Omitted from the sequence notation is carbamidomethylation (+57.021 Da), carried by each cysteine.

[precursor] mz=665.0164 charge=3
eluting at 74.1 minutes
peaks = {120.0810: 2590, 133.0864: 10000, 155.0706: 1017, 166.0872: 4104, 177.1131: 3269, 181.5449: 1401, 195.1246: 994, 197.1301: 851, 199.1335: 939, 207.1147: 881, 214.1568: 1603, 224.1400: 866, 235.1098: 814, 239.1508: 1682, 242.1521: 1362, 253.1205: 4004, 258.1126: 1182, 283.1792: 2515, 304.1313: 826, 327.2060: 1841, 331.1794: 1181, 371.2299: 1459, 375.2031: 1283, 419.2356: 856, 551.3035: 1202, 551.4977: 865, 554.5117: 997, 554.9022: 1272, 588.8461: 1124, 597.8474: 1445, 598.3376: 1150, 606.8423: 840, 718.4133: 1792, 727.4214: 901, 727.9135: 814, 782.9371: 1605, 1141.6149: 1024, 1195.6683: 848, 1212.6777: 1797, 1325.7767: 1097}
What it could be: {"QLSLPRFPSVSLQEASSF": "fairly confident"}
Modifications: none | Error: -2.1 ppm | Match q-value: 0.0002 | Organism: Homo sapiens | Residues the ladder does not order: Q1-L2, S3-S11, E14-S16
What each peak is: 166.0872 y1; 253.1205 y2; 120.0810 Imm-F; 1212.6777 b11; 718.4133 b13-H2O++; 782.9371 b14-H2O++; 214.1568 a2; 597.8474 b11-H2O++; 242.1521 b2; 598.3376 b11-NH3++; 1325.7767 b12; 727.4214 b13++; 224.1400 b2-H2O; 1195.6683 b11-NH3; 606.8423 b11++; 235.1098 y2-H2O

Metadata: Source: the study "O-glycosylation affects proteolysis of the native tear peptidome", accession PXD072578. This one is from Homo sapiens. No protease was used to prepare these peptides. Data were collected with HCD fragmentation on Orbitrap Eclipse.